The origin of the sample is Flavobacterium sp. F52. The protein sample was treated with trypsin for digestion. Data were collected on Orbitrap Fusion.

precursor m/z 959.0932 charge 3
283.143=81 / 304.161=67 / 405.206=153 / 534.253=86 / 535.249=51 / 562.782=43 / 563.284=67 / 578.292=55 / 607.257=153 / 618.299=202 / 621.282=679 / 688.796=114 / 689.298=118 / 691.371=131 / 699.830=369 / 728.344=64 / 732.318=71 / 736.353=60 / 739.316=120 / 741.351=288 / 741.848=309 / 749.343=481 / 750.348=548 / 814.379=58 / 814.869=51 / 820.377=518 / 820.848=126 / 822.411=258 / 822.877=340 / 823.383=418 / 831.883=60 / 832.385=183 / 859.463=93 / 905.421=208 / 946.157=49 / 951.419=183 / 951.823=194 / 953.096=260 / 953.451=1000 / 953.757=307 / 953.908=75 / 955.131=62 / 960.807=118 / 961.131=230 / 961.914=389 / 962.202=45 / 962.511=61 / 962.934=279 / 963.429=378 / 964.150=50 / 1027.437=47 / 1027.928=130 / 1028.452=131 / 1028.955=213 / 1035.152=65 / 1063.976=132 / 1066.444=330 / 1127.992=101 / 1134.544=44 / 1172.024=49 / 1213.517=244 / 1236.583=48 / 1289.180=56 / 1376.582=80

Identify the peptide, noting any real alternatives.
KGYQTIMMPGQYTYFDMAQSETER
ID confidence: almost certain
Alternatives: none in contention

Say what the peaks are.
953.451: b8 | 621.282: y5 | 750.348: b13 2+ | 820.377: y7 | 749.343: y6 | 823.383: b14-NH3 2+ | 961.914: y16 2+ | 963.429: b16 2+ M+1 | 699.830: b12 2+ | 822.877: b14-H2O 2+ | 1066.444: y9 | 741.848: b13-NH3 2+ | 741.351: b13-H2O 2+ | 962.934: b16 2+ | 953.096: p-H2O 3+ | 822.411: b7 | 1213.517: y10 | 1028.955: b17 2+ M+1 | 905.421: b15 2+ | 618.299: b11 2+ | 951.419: y8 | 607.257: y10 2+ | 405.206: y3 | 1063.976: b18 2+ | 691.371: b6 | 1028.452: b17 2+ | 820.848: y13 2+ | 739.316: y12 2+ | 689.298: y11 2+ M+1 | 688.796: y11 2+ | 1127.992: b19 2+ | 534.253: y4 | 1376.582: y11 | 732.318: y6-NH3 | 304.161: y2 | 831.883: b14 2+ | 578.292: b5 | 1027.437: y17 2+

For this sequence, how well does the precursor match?
The m/z calculates to 959.0960, so the error is -3.0 ppm.

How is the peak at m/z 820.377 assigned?
mz=820.377; ion=y7; description=the last 7 residues (AQSETER), charge 1+